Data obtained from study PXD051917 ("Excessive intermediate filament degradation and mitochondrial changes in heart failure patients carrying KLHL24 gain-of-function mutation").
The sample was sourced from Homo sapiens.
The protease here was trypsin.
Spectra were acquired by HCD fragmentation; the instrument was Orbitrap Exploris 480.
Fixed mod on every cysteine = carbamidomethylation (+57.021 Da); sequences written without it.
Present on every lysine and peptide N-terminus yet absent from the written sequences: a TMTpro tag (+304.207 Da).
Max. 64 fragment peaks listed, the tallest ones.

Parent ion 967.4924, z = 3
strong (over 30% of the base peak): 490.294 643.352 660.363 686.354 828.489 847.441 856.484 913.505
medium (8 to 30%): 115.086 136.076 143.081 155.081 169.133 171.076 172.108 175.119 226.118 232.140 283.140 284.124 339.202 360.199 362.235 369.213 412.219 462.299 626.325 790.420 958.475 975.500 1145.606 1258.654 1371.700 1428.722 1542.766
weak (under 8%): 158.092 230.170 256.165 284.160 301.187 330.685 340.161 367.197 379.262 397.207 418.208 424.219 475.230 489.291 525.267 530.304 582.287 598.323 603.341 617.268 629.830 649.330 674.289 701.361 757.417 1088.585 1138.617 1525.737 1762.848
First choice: GQP(ox)GPVGPQGYNGP(ox)P(ox)GLQGFP(ox)GLQGR (confidence 90%)
Mods: oxidation on P3, oxidation on P14, oxidation on P15 and oxidation on P21
Calculated monoisotopic mass: 2899.4538 Da
Error: +0.6 ppm
Bond coverage: 22 of 25
Protein: Collagen alpha-2(IV) chain (COL4A2, P08572)
Residues: 61-86
Taxon: Homo sapiens
Fragment matches: y(6) at 643.35 | b(2) at 490.29 | b(6) at 856.48 | b(4) at 660.36 | y(8) at 847.44 | b(7) at 913.51 | a(6) at 828.49 | y(13)++ at 686.35 | y(9) at 975.50 | y(13) at 1371.70 | y(14) at 1428.72 | y(12) at 1258.65 | b(1) at 362.24 | a(2) at 462.30 | int(P(ox)G) at 171.08 | int(GPQ) at 283.14 | y(2) at 232.14 | int(PQ) at 226.12 | y(15) at 1542.77 | y(7) at 790.42 | y(6)-NH3 at 626.33 | y(11) at 1145.61 | y(3) at 360.20 | int(P(ox)GLQ) at 412.22 | immonium Y at 136.08 | y(1) at 175.12 | y(9)-NH3 at 958.48 | int(P(ox)G-CO) at 143.08 | int(GP) at 155.08 | int(GP(ox)P(ox)) at 284.12 | int(GPQG) at 340.16 | b(9) at 1138.62 | int(P(ox)P(ox)GLQ) at 525.27 | y(10) at 1088.59 | int(P(ox)P(ox)GL) at 397.21 | b(5) at 757.42 | int(P(ox)GL) at 284.16 | y(5) at 530.30 | int(P(ox)GPVG) at 424.22 | y(15)-NH3 at 1525.74 | int(P(ox)GPV) at 367.20 | y(17) at 1762.85 | y(1)-NH3 at 158.09 | int(PQGYNG) at 617.27 | y(12)++ at 629.83 | b(3) at 603.34 | int(P(ox)P(ox)GLQG) at 582.29